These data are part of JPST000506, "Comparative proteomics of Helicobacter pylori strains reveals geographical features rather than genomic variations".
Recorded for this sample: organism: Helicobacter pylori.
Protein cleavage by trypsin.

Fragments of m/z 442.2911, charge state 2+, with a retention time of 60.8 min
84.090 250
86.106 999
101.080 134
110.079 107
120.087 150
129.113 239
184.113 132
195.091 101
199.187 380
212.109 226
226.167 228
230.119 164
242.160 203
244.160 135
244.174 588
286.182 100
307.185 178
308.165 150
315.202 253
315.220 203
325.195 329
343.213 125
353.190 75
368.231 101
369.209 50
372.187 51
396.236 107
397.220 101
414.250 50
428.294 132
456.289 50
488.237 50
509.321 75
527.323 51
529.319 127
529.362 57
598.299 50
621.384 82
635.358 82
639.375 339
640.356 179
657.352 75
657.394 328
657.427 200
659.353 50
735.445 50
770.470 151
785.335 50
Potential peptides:
1. LLQTLAPK [98%]
Mods: none
Elemental formula: C41H74N10O11
Calculated mass: 882.5539 Da
Precursor mass error: +15.6 ppm
Matched intensity: 18%
Backbone bonds with an ion: 4 of 7
Neutral mass: 882.568 Da
Stretches of unproven order: Q3-T4, A6-K8
Interpreted peaks: y3+ at 315.202, y4+ at 428.294, b4+ at 456.289, y6-H2O+ at 639.375, y6-NH3+ at 640.356, y6+ at 657.394, y7+ at 770.470